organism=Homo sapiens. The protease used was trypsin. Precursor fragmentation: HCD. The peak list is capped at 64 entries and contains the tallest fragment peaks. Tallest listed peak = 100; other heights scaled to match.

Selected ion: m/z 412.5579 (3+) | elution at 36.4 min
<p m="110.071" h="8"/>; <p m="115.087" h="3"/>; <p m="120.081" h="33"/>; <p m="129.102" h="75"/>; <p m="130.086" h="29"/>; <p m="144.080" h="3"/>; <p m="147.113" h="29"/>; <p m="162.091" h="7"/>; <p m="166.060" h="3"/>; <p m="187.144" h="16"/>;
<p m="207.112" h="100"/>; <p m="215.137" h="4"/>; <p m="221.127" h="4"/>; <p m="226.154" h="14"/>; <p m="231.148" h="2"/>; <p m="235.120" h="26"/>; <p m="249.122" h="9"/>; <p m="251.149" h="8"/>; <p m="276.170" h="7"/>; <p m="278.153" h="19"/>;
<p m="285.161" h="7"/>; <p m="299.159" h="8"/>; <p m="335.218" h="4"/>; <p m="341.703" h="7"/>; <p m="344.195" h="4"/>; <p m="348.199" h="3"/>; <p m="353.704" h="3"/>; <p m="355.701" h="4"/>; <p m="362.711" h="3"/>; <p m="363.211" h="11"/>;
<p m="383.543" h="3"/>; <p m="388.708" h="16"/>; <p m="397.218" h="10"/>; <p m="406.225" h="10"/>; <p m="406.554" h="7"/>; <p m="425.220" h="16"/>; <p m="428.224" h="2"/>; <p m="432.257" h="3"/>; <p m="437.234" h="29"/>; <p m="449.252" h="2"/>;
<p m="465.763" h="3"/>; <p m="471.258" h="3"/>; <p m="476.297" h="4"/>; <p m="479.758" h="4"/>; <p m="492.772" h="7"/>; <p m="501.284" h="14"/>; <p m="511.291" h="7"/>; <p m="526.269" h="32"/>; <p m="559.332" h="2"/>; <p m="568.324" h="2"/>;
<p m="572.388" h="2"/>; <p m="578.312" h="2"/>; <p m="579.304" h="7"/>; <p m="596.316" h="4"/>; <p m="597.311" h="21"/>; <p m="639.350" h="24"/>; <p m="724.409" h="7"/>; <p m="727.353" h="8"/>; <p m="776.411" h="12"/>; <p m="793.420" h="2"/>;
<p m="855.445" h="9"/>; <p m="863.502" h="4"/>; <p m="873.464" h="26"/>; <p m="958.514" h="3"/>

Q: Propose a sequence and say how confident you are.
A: SFKPHLTFMK
Probability: 99%

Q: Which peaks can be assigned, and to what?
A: 110.071 = Imm-H; 120.081 = Imm-F; 129.102 = y1-H2O; 130.086 = y1-NH3; 147.113 = y1; 187.144 = internal LT-CO; 207.112 = a2; 215.137 = internal LT; 221.127 = internal TF-CO; 226.154 = internal KP; 249.122 = internal TF; 251.149 = internal HL; 276.170 = internal FK; 278.153 = y2; 299.159 = b5++; 348.199 = internal PHL; 355.701 = b6++; 363.211 = internal KPH; 388.708 = y6++; 397.218 = b7-H2O++; 406.225 = b7++; 406.554 = prec-H2O+++; 425.220 = y3; 428.224 = y7-H2O++; 437.234 = y7++; 449.252 = internal PHLT; 476.297 = internal KPHL; 479.758 = b8++; 492.772 = y8-NH3++; 501.284 = y8++; 526.269 = y4; 579.304 = b5-H2O; 596.316 = internal PHLTF; 597.311 = b5; 639.350 = y5; 727.353 = internal PHLTFM; 776.411 = y6; 855.445 = y7-H2O; 873.464 = y7; 958.514 = b8

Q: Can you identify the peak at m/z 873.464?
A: The peak at m/z 873.464 is y7: the last 7 residues (PHLTFMK), charge 1+.

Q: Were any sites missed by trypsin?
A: The peptide contains none.

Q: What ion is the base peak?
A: m/z 207.112 is labelled a2, which refers to the first 2 residues (SF), charge 1+, minus CO.